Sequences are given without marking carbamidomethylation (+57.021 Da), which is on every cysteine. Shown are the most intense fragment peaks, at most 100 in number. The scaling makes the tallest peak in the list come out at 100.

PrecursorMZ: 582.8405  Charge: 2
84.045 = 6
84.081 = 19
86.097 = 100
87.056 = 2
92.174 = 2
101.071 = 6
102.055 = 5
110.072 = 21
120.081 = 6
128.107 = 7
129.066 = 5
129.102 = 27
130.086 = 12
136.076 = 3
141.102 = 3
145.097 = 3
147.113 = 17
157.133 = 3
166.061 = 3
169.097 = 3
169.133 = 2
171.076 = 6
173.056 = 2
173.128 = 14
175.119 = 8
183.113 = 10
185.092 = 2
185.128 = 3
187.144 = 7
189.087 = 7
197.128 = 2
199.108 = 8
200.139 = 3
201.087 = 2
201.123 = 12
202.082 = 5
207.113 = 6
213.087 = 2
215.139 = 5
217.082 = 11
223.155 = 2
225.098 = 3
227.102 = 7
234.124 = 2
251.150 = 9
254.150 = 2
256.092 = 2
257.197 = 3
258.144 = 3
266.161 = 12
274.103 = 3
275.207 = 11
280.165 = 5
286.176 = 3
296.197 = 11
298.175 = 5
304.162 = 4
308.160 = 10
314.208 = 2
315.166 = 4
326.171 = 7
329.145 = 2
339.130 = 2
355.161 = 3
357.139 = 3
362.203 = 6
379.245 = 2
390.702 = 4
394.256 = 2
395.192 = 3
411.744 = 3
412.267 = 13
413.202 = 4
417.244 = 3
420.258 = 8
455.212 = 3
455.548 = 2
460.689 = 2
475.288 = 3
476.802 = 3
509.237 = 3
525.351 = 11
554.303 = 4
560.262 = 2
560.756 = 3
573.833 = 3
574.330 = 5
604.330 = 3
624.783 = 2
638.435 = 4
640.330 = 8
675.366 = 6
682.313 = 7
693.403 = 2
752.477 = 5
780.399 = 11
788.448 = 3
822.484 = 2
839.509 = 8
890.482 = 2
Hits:
1. [Gln->pyro-Glu]-QTISNIIHKK (99%)
Modifications: cyclisation to pyroglutamate on the N-terminus
Formula: C52H89N15O15
Theoretical neutral mass: 1163.6663 Da
Error: +0.2 ppm
Cleavages seen: 8 of 9
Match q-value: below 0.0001
Organism: Aliivibrio salmonicida
Stretches of unproven order: Q1-T2
Assignments: 147.113 -> y1, 275.207 -> y2, 412.267 -> y3, 525.351 -> y4, 638.435 -> y5, 752.477 -> y6, 839.509 -> y7, 420.258 -> y7(2+), 476.802 -> y8(2+), 213.087 -> b2, 326.171 -> b3, 413.202 -> b4, 640.330 -> b6, 129.102 -> y1-18, 130.086 -> y1-17, 257.197 -> y2-18, 394.256 -> y3-18, 822.484 -> y7-17, 411.744 -> y7-17(2+), 308.160 -> b3-18, 395.192 -> b4-18, 509.237 -> b5-18, 84.045 -> a1, 185.092 -> a2, 298.175 -> a3, 573.833 -> precursor-18(2+), 574.330 -> precursor-17(2+), 173.128 -> int(IS-28), 183.113 -> int(IS-18), 187.144 -> int(TI-28), 197.128 -> int(TI-18), 201.123 -> int(IS), 202.082 -> int(SN), 215.139 -> int(TI), 223.155 -> int(IH-28), 251.150 -> int(IH), 266.161 -> int(HK), 315.166 -> int(ISN), 379.245 -> int(IHK), 84.081 -> imm. K-17, 86.097 -> imm. L/I, 87.056 -> imm. N, 101.071 -> imm. Q, 110.072 -> imm. H
Likely interfering peptide: TDGTLAEISQK [z=2] - 217.082 -> b2, 274.103 -> b3, 362.203 -> y3, 475.288 -> y4, 604.330 -> y5, 675.366 -> y6, 788.448 -> y7

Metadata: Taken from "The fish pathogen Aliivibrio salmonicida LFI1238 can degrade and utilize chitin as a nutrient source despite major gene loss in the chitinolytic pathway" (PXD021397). The analysed material came from Aliivibrio salmonicida LFI1238. Sample details: strain: LFI1238; medium: minimal medium with 1% beta-chitin as sole carbon source; time: mid-exponential phase. The sample was digested using trypsin. MS2 spectra: HCD, acquired on Q Exactive.